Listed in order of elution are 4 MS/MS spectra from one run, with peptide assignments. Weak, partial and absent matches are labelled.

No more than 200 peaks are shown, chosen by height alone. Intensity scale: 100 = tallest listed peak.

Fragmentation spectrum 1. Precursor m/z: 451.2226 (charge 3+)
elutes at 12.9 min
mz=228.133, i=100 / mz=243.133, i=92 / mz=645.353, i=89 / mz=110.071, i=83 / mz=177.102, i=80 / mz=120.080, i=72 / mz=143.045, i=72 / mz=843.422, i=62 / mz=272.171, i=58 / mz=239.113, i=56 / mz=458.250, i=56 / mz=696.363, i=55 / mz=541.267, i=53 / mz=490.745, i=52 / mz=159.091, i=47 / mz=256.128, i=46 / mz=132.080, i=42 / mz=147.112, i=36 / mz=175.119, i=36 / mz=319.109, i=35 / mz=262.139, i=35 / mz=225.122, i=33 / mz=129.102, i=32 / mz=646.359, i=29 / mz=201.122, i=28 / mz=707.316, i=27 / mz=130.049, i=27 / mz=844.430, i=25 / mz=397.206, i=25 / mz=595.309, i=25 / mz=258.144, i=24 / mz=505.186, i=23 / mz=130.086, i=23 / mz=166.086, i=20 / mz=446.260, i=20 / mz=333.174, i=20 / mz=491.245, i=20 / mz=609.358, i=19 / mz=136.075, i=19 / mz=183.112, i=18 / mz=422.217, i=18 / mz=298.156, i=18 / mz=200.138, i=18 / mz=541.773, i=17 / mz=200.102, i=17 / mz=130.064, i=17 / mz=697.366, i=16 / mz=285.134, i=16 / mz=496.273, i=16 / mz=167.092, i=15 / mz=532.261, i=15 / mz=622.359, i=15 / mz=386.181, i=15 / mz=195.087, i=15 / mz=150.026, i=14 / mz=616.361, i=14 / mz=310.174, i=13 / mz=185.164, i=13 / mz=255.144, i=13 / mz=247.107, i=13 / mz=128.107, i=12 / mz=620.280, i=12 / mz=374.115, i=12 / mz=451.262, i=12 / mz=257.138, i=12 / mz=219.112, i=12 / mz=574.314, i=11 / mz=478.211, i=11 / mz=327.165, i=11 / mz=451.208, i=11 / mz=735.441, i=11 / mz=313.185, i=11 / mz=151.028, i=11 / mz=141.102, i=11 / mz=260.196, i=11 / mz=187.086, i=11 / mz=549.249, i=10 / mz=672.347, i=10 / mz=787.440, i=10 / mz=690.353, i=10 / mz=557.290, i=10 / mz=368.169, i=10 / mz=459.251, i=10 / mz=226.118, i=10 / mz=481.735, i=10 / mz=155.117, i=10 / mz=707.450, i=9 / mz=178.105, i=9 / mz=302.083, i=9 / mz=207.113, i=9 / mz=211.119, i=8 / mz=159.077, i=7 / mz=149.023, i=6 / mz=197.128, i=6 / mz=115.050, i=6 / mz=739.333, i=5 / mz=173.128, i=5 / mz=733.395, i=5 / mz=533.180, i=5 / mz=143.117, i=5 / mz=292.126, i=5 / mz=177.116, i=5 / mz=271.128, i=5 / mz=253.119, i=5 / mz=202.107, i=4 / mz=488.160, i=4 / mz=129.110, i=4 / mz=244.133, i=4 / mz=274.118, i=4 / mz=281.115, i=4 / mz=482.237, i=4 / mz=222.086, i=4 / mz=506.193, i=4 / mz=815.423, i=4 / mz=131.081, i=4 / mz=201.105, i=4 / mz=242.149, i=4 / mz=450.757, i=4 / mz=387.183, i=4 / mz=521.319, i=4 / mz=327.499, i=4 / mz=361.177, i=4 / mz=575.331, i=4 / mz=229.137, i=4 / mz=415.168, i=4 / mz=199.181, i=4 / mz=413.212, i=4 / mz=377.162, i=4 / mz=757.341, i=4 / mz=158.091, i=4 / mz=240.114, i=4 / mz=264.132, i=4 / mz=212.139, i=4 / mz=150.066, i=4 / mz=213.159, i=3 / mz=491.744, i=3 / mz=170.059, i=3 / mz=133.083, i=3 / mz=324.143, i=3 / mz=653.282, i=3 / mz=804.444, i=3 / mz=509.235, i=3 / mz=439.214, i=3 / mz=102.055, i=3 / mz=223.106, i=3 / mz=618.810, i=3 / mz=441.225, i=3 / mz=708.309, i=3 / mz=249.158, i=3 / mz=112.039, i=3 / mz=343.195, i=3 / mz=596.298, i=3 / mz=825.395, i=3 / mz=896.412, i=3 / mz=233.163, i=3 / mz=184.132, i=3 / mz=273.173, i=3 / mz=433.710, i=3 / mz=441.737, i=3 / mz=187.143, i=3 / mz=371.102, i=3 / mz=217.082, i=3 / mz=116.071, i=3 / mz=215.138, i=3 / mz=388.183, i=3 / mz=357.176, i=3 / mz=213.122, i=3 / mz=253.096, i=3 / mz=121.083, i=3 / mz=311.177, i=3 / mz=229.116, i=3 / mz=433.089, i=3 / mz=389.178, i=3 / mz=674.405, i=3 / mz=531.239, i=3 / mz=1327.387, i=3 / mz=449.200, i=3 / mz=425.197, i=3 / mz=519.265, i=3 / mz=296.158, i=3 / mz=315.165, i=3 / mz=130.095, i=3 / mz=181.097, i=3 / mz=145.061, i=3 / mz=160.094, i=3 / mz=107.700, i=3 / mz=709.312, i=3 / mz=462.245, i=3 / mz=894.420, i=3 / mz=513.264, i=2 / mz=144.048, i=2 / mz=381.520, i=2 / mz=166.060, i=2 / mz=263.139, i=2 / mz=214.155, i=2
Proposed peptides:
- (+42.01)-DLTHFTHWPR (prob. 75%)
Neutral mass: 1350.646 Da
Fragment annotation: 110.071 Imm-H, 120.080 Imm-F, 121.083 Imm-F 13C, 130.049 a(1), 158.091 y(1)-NH3, 159.091 Imm-W, 160.094 Imm-W 13C, 175.119 y(1), 243.133 a(2), 244.133 a(2) 13C, 253.119 b(2)-H2O, 255.144 y(2)-NH3, 271.128 b(2), 272.171 y(2), 273.173 y(2) 13C, 298.156 y(4)^2, 327.499 y(7)^3, 368.169 int(THF-H2O), 386.181 int(THF), 387.183 int(THF) 13C, 413.212 y(6)-H2O^2, 422.217 y(6)^2, 441.225 y(3)-NH3, 458.250 y(3), 459.251 y(3) 13C, 481.735 y(7)-H2O^2, 482.237 y(7)-H2O^2 13C, 490.745 y(7)^2, 491.245 y(7)^2 13C, 491.744 y(7)^2 13C2, 509.235 b(4), 532.261 y(8)-H2O^2, 541.267 y(8)^2, 541.773 y(8)^2 13C, 595.309 y(4), 696.363 y(5), 697.366 y(5) 13C, 739.333 b(6)-H2O, 757.341 b(6), 843.422 y(6), 844.430 y(6) 13C

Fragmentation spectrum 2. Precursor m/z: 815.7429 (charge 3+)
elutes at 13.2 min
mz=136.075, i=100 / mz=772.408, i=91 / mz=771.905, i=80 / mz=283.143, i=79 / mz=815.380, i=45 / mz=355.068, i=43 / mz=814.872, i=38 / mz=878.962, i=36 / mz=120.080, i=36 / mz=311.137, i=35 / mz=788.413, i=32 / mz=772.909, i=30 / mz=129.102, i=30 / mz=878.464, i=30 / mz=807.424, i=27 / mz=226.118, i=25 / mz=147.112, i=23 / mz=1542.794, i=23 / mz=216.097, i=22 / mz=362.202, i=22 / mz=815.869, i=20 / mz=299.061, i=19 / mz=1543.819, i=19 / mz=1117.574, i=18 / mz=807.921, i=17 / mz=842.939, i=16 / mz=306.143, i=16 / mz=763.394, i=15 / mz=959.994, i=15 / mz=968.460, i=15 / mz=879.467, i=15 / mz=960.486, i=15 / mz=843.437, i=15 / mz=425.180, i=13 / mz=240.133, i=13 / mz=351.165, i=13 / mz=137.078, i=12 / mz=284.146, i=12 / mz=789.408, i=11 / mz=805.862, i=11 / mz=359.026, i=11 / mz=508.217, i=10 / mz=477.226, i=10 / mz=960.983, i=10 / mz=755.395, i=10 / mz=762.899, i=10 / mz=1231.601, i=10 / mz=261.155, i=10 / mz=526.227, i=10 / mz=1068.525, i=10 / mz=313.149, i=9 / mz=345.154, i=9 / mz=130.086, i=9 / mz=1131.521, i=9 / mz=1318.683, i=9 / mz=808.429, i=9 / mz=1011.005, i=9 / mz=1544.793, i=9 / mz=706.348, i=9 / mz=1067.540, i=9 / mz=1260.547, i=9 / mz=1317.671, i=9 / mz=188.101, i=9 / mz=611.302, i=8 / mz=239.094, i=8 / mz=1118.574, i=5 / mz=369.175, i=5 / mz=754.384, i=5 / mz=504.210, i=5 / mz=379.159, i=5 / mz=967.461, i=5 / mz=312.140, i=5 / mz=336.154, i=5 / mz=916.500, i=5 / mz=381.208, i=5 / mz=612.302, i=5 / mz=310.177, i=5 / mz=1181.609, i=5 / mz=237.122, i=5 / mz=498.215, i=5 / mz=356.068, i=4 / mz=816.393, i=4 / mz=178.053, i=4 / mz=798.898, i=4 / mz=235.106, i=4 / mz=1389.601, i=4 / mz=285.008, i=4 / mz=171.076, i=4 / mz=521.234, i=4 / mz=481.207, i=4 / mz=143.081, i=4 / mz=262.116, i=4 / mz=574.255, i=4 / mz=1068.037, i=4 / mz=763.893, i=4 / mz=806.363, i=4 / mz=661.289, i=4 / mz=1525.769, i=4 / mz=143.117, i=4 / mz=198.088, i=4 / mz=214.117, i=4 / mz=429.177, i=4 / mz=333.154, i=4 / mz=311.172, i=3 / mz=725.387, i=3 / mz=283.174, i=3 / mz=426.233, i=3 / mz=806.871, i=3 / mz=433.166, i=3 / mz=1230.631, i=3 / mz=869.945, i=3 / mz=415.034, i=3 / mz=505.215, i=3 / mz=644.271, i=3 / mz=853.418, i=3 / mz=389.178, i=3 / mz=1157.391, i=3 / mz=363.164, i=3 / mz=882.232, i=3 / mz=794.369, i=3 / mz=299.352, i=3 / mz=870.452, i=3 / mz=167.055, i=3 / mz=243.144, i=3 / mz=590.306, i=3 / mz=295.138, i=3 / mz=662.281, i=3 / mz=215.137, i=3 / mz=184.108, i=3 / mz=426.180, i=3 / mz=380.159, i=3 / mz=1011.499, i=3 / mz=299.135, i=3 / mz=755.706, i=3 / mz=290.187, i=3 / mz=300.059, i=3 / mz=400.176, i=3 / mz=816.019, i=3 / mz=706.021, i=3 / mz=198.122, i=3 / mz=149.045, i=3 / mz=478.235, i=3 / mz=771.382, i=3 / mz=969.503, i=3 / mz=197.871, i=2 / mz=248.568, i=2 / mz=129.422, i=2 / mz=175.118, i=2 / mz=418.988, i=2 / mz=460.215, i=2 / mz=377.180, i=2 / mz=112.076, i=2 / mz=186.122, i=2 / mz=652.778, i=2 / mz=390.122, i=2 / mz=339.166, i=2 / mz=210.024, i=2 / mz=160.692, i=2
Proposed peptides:
- YFNTYAAAPQSLSNKPTLDTNK with an M+1 precursor (prob. 99%)
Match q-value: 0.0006; Source protein: Protein phosphatase 2A catalytic subunit B (pho2B, Q54RD6); Neutral mass: 2444.207 Da (M+1 peak)
Fragment annotation: 120.080 Imm-F, 129.102 y(1)-H2O, 130.086 y(1)-NH3, 136.075 Imm-Y, 137.078 Imm-Y 13C, 143.081 int(AA), 147.112 y(1), 188.101 int(NT-CO), 198.088 int(NT-H2O), 198.122 int(PQ-CO), 214.117 int(AAA), 215.137 int(TL), 216.097 int(NT), 226.118 int(PQ), 235.106 int(YA), 240.133 int(AAP), 243.144 y(2)-H2O, 261.155 y(2), 262.116 int(FN), 283.143 a(2), 284.146 a(2) 13C, 295.138 int(PQS-H2O), 306.143 int(YAA), 311.137 b(2), 311.172 int(AAAP), 312.140 b(2) 13C, 313.149 int(PQS), 336.154 int(TYA), 345.154 int(FNT-H2O), 362.202 y(3), 363.164 int(FNT), 377.180 int(YAAA), 379.159 int(NTY), 380.159 int(NTY) 13C, 425.180 b(3), 426.180 b(3) 13C, 426.233 int(PQSL), 477.226 y(4), 508.217 b(4)-H2O, 526.227 b(4), 590.306 y(5), 762.899 y(14)-H2O^2, 763.394 y(14)-NH3^2, 763.893 y(14)-NH3^2 13C, 771.382 y(7)-NH3, 771.905 y(14)^2, 772.408 y(14)^2 13C, 772.909 y(14)^2 13C2, 788.413 y(7), 798.898 y(15)-NH3^2, 807.424 y(15)^2, 807.921 y(15)^2 13C, 808.429 y(15)^2 13C2, 842.939 y(16)^2, 843.437 y(16)^2 13C, 869.945 y(17)-NH3^2, 870.452 y(17)-NH3^2 13C, 878.464 y(17)^2, 878.962 y(17)^2 13C, 879.467 y(17)^2 13C2, 916.500 y(8), 959.994 y(18)^2, 1067.540 y(20)^2, 1068.037 y(20)^2 13C, 1117.574 y(10), 1118.574 y(10) 13C, 1525.769 y(14)-NH3, 1542.794 y(14)

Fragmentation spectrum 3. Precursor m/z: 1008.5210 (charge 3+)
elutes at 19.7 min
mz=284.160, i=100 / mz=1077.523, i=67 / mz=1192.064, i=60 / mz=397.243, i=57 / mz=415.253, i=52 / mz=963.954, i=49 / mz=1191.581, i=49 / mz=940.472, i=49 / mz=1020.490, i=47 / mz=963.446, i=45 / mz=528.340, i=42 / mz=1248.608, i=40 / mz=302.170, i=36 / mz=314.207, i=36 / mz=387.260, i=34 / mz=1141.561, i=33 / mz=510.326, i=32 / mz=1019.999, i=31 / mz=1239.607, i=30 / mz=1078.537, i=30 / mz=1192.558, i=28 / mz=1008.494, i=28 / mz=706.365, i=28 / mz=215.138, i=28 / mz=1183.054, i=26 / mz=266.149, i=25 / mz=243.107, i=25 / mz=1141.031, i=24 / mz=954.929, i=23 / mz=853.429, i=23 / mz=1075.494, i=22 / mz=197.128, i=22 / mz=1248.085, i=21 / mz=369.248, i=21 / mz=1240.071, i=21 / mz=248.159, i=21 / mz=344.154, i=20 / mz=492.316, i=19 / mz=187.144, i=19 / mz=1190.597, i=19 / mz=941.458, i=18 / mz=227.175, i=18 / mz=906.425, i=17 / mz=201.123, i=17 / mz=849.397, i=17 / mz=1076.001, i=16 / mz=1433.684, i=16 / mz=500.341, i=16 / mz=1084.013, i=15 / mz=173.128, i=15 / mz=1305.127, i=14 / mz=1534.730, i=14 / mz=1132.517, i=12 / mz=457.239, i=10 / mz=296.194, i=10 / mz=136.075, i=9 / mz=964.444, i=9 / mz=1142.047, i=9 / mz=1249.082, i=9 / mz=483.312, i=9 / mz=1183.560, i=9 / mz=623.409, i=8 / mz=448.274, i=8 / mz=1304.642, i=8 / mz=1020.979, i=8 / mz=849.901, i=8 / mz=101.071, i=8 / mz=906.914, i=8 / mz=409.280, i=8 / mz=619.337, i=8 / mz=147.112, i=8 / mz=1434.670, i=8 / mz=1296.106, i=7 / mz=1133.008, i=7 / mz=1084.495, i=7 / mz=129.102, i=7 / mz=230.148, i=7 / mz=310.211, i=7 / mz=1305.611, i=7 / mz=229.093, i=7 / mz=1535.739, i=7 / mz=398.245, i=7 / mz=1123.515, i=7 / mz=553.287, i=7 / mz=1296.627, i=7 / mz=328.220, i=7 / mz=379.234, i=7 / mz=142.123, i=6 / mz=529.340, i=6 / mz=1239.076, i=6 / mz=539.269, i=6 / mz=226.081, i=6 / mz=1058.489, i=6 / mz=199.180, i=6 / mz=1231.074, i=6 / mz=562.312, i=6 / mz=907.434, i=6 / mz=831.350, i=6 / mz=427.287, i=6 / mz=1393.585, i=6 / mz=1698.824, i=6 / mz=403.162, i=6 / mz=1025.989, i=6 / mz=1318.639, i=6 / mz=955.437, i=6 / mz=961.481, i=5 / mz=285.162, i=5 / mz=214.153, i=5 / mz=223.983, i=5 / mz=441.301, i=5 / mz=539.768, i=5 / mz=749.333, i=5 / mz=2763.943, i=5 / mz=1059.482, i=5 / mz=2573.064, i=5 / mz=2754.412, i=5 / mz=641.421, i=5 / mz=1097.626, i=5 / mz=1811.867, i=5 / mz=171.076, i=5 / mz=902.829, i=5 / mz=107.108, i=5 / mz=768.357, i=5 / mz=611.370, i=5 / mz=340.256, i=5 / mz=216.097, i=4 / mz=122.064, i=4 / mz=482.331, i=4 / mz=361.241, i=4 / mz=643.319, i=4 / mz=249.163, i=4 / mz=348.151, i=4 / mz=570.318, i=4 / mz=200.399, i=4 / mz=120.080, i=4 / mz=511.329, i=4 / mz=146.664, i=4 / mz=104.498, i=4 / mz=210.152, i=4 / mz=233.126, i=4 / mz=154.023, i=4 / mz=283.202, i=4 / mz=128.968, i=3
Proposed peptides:
- LTSLLLTNQINNYTDQIHSFSGNSLTK with an M+1 precursor (prob. 99%)
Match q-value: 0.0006; Source protein: Eukaryotic translation initiation factor 3 subunit H (eif3H, Q54UD0); Neutral mass: 3022.541 Da (M+1 peak)
Fragment annotation: 101.071 Imm-Q, 120.080 Imm-F, 129.102 y(1)-H2O, 136.075 Imm-Y, 147.112 y(1), 173.128 int(SL-CO), 187.144 a(2), 197.128 b(2)-H2O, 199.180 int(LL-CO), 201.123 int(SL), 215.138 b(2), 216.097 int(TN), 227.175 int(LL), 229.093 int(NN), 230.148 y(2)-H2O, 243.107 int(NQ), 248.159 y(2), 249.163 y(2) 13C, 284.160 b(3)-H2O, 285.162 b(3)-H2O 13C, 296.194 int(SLL-H2O), 302.170 b(3), 310.211 int(LLT-H2O), 314.207 int(SLL), 328.220 int(LLT), 340.256 int(LLL), 344.154 int(TNQ), 361.241 y(3), 387.260 a(4), 397.243 b(4)-H2O, 398.245 b(4)-H2O 13C, 415.253 b(4), 427.287 int(SLLL), 441.301 int(LLLT), 448.274 y(4), 457.239 int(LTNQ), 500.341 a(5), 510.326 b(5)-H2O, 511.329 b(5)-H2O 13C, 528.340 b(5), 529.340 b(5) 13C, 539.269 y(10)^2, 539.768 y(10)^2 13C, 562.312 y(5), 619.337 y(6), 623.409 b(6)-H2O, 641.421 b(6), 706.365 y(7), 849.397 y(15)^2, 849.901 y(15)^2 13C, 853.429 y(8), 906.425 y(16)^2, 940.472 y(9), 954.929 y(17)-NH3^2, 955.437 y(17)-NH3^2 13C, 963.446 y(17)^2, 963.954 y(17)^2 13C, 1019.999 y(18)^2, 1075.494 y(19)-NH3^2, 1076.001 y(19)-NH3^2 13C, 1077.523 y(10), 1084.013 y(19)^2, 1132.517 y(20)-NH3^2, 1141.031 y(20)^2, 1183.054 y(21)-NH3^2, 1183.560 y(21)-NH3^2 13C, 1190.597 y(11), 1191.581 y(21)^2, 1239.076 y(22)-H2O^2, 1239.607 y(22)-NH3^2, 1248.085 y(22)^2, 1296.106 y(23)-NH3^2, 1304.642 y(23)^2, 1433.684 y(13), 1534.730 y(14), 1535.739 y(14) 13C, 1811.867 y(16)

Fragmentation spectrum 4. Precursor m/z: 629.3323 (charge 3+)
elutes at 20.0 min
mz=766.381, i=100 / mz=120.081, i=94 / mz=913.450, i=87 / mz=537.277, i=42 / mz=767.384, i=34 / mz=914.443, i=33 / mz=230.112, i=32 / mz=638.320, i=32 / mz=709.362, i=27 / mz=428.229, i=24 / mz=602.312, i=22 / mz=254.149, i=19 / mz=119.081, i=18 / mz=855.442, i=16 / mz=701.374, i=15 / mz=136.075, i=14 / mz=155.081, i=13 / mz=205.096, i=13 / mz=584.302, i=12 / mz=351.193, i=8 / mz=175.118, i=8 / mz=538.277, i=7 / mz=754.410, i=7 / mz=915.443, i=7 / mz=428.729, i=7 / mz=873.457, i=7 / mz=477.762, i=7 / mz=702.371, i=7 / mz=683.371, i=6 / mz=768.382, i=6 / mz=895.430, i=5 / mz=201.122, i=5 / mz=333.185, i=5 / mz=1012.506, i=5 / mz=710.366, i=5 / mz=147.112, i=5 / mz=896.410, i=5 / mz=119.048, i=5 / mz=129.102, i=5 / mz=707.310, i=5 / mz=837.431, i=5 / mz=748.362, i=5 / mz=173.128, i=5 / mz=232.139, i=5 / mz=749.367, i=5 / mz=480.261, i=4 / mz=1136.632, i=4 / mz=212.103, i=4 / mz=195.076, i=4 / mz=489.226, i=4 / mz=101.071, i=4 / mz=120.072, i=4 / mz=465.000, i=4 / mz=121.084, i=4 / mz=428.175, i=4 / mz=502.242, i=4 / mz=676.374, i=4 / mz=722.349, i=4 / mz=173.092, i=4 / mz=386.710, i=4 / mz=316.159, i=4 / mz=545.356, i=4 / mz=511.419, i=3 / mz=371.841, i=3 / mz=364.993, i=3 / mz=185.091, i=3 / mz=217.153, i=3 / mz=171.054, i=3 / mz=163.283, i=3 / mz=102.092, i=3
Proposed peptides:
- TQTTGLVATVFGATGFTGR with an M+1 precursor (prob. 99%)
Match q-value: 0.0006; Source protein: NADH dehydrogenase [ubiquinone] 1 alpha subcomplex subunit 9, mitochondrial (ndufa9, Q559Z0); Neutral mass: 1884.975 Da (M+1 peak)
Fragment annotation: 101.071 Imm-Q, 120.081 Imm-F, 121.084 Imm-F 13C, 155.081 int(AT-H2O), 173.092 int(AT), 173.128 int(TV-CO), 175.118 y(1), 201.122 int(TV), 205.096 int(FG), 212.103 b(2)-H2O, 230.112 b(2), 232.139 y(2), 316.159 y(3)-NH3, 333.185 y(3), 480.261 y(4), 489.226 b(5), 537.277 y(5), 538.277 y(5) 13C, 584.302 b(6)-H2O, 602.312 b(6), 638.320 y(6), 683.371 b(7)-H2O, 701.374 b(7), 709.362 y(7), 710.366 y(7) 13C, 748.362 y(8)-H2O, 749.367 y(8)-H2O 13C, 754.410 b(8)-H2O, 766.381 y(8), 767.384 y(8) 13C, 768.382 y(8) 13C2, 855.442 b(9)-H2O, 873.457 b(9), 895.430 y(9)-H2O, 896.410 y(9)-NH3, 913.450 y(9), 1012.506 y(10)

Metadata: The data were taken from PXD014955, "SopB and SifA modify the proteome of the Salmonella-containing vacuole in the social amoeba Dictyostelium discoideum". The study's record names Dictyostelium discoideum and Salmonella enterica subsp. enterica serovar Typhimurium str. 14028S. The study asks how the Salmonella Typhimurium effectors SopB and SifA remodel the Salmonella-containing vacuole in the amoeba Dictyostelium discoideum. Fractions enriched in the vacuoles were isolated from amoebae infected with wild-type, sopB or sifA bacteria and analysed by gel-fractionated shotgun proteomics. Sample details: fraction: gel slice 7. Enzymatic digestion was performed using trypsin. The peptide ions were fragmented by HCD; the mass spectrometer was Q Exactive.